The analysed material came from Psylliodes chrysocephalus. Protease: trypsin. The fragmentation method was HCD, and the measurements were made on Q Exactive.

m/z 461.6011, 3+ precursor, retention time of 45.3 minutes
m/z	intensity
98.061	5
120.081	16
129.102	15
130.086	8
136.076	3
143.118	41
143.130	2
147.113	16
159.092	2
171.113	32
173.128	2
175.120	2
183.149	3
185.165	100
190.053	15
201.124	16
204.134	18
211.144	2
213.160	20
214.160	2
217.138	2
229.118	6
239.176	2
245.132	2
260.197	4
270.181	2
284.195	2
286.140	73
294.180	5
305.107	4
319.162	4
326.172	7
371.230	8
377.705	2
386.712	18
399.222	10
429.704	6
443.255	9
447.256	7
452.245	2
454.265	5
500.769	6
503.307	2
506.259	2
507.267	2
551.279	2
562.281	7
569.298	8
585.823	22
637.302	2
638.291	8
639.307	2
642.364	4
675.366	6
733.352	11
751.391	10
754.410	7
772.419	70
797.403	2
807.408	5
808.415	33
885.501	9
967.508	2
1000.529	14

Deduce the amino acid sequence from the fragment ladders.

The precursor sits at m/z 461.6011 with charge 3+, so the neutral mass is 1381.781 Da.

y series, reading in from the C-terminus, initial value water plus a proton (19.018):
y1 147.113: +128.095 = K
y2 204.134: +57.021 = G
y3 319.162: +115.028 = D
y4 447.256: +128.094 = K
y5 562.281: +115.025 = D
y6 675.366: +113.085 = L/I
y7 772.419: +97.053 = P
y8 885.501: +113.082 = L/I
y9 1000.529: +115.028 = D
Last y ion to whole peptide (MH+): 382.26 = an open gap

The b-ion series, read from the N-terminus, with a start of 1.007 (one proton):
b2 213.160: +212.153 = maybe L/I + V; order not shown
b3 270.181: +57.021 = G

From b 270.181, y 1000.529 and the neutral mass: 113.09 = L/I

Result: <gap 212.153>GLDLPLDKDGK, incomplete where a mass is shown. I and L are not distinguished.

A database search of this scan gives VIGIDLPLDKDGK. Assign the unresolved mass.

- VI: calculated 212.152, observed 212.153
Whole peptide: calculated 1381.782 Da, measured 1381.781.

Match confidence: 0.99
Annotation:
* 129.10 = y1-18
* 130.09 = y1-17
* 143.12 = internal IG-28
* 147.11 = y1
* 171.11 = internal IG
* 183.15 = internal LP-28
* 185.17 = a2
* 201.12 = internal ID-28
* 204.13 = y2
* 211.14 = internal LP
* 213.16 = b2
* 229.12 = internal ID
* 270.18 = b3
* 284.20 = internal IGI
* 286.14 = internal GID
* 319.16 = y3
* 326.17 = internal DLP
* 377.71 = y7-18(2+)
* 386.71 = y7(2+)
* 399.22 = internal IGID
* 443.26 = y8(2+)
* 447.26 = y4
* 454.27 = internal PLDK
* 500.77 = y9(2+)
* 562.28 = y5
* 585.82 = y11(2+)
* 642.36 = y12(2+)
* 675.37 = y6
* 754.41 = y7-18
* 772.42 = y7
* 885.50 = y8
* 1000.53 = y9